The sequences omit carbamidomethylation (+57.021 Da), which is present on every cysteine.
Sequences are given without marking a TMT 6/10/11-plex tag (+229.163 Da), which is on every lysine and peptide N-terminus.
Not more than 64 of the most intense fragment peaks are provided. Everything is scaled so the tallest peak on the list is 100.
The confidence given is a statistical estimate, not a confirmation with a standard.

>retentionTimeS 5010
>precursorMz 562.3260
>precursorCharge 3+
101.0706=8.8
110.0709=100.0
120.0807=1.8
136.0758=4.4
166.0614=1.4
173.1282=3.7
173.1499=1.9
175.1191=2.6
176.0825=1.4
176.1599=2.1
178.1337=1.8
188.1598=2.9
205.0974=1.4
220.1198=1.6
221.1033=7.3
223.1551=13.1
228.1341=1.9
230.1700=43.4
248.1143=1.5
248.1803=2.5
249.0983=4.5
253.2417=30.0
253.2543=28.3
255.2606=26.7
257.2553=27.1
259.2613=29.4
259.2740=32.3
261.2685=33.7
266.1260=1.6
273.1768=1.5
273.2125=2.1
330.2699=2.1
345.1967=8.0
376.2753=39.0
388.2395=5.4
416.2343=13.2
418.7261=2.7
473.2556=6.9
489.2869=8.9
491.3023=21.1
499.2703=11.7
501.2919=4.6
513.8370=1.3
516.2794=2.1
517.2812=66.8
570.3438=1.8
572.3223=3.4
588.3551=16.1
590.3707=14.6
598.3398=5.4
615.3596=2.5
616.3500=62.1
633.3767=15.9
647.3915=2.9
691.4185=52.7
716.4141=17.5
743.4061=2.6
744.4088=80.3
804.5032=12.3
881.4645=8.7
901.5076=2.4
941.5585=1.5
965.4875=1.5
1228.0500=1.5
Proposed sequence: DATVQHITVDK (0.99)
Molecular formula: C68[13C]8H127N17[15N]2O23 | Monoisotopic mass: 1683.9561 Da | Matched intensity: 65% | Backbone bonds with an ion: 10 of 10 | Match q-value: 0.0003 | Source protein: Uncharacterized protein (MGAL_10B022346, A0A8B6ETT5) | Position in protein: 1402-1412 | Taxon: Mytilus galloprovincialis | Precursor neutral mass: 1683.956 Da | Order not fixed by the main ion series: none
Ion assignments: [(101.0706, "imm Q"), (110.0709, "imm H"), (228.1341, "int(VQ)"), (230.1700, "intact tag"), (266.1260, "int(QH)"), (345.1967, "b1"), (376.2753, "y1"), (388.2395, "a2"), (416.2343, "b2"), (489.2869, "a3"), (491.3023, "y2"), (499.2703, "b3-18"), (517.2812, "b3"), (588.3551, "a4"), (590.3707, "y3"), (598.3398, "b4-18"), (616.3500, "b4"), (691.4185, "y4"), (716.4141, "a5"), (744.4088, "b5"), (804.5032, "y5"), (881.4645, "b6"), (941.5585, "y6")]

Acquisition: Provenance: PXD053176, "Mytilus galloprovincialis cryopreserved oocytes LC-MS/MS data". The sample was sourced from Mytilus galloprovincialis. Recorded for this sample: material: oocytes; multiplexed conditions: seawater control, DMSO 1.5 M, ethylene glycol 1.5 M, each cryoprotectant with flash freezing or monitored slow freezing; fraction: 3. Protein digestion was performed with trypsin. The instrument in this experiment was LTQ Orbitrap Elite.